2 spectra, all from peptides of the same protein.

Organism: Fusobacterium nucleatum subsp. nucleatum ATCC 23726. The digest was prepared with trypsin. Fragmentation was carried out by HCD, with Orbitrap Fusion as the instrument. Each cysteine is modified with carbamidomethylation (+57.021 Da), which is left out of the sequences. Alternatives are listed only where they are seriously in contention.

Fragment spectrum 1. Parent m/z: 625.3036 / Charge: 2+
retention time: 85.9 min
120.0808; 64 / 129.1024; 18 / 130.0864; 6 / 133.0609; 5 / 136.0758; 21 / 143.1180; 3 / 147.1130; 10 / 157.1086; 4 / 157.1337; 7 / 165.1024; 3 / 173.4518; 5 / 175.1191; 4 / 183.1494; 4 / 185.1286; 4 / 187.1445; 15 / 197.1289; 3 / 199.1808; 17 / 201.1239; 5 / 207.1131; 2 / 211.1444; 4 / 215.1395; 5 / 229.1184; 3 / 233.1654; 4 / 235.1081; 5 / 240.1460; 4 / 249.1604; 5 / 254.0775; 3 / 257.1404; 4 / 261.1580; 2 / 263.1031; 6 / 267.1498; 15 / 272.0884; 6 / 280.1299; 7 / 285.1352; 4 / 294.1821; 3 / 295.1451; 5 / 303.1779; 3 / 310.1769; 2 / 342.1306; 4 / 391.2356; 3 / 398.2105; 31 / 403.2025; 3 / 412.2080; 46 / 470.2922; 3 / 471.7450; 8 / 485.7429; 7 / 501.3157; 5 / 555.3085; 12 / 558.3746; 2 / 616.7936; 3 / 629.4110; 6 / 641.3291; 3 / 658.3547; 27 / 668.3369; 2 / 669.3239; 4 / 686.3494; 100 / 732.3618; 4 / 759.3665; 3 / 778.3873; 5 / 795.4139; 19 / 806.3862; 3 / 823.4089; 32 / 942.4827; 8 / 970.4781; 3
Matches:
1) RPMIGMHFFN, 99%
Assigned peaks:
| m/z | ion |
|---|---|
| 133.0609 | y1 |
| 280.1299 | y2 |
| 555.3085 | b5 |
| 686.3494 | b6 |
| 823.4089 | b7 |
| 412.2080 | b7^2 |
| 970.4781 | b8 |
| 485.7429 | b8^2 |
| 263.1031 | y2-NH3 |
| 668.3369 | b6-H2O |
| 669.3239 | b6-NH3 |
| 806.3862 | b7-NH3 |
| 403.2025 | b7-H2O^2 |
| 658.3547 | a6 |
| 795.4139 | a7 |
| 942.4827 | a8 |
| 616.7936 | parent-NH3^2 |
| 257.1404 | int. HF-CO |
| 267.1498 | int. FF-CO |
| 285.1352 | int. HF |
| 295.1451 | int. FF |
| 120.0808 | F immonium |

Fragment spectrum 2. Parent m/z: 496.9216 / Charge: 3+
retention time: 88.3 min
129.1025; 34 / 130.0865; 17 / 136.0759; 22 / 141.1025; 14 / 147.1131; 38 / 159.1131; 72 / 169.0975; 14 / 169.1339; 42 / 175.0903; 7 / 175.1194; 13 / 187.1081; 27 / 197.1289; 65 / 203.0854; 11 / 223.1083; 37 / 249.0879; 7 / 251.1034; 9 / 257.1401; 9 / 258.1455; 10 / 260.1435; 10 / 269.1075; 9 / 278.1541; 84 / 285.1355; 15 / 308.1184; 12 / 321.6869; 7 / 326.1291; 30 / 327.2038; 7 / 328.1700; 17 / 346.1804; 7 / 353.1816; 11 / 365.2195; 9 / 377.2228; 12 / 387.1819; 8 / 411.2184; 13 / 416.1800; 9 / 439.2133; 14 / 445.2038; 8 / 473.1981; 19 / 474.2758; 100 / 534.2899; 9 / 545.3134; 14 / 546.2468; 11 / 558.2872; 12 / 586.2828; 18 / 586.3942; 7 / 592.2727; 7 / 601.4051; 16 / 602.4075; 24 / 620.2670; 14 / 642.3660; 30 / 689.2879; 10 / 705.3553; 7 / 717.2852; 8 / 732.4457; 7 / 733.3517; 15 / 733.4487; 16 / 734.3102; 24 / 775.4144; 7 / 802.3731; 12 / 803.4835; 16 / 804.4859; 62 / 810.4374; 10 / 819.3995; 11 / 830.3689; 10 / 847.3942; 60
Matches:
1) IGMHFFNPAPVMK, 99%
Assigned peaks:
| m/z | ion |
|---|---|
| 147.1131 | y1 |
| 278.1541 | y2 |
| 377.2228 | y3 |
| 474.2758 | y4 |
| 545.3134 | y5 |
| 642.3660 | y6 |
| 321.6869 | y6^2 |
| 439.2133 | b4 |
| 586.2828 | b5 |
| 733.3517 | b6 |
| 847.3942 | b7 |
| 129.1025 | y1-H2O |
| 130.0865 | y1-NH3 |
| 260.1435 | y2-H2O |
| 830.3689 | b7-NH3 |
| 411.2184 | a4 |
| 558.2872 | a5 |
| 705.3553 | a6 |
| 819.3995 | a7 |
| 326.1291 | int. GMH |
| 328.1700 | int. PVM |
| 365.2195 | int. PAPV |
| 473.1981 | int. GMHF |
| 546.2468 | int. HFFN |

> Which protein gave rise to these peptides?
3-hydroxyacyl-CoA dehydrogenase, NAD binding domain protein (hbd, D5RAC0).

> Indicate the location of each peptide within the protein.
RPMIGMHFFN (129-138), IGMHFFNPAPVMK (132-144).

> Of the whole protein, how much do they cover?
6% of the protein: 16 of 279 residues.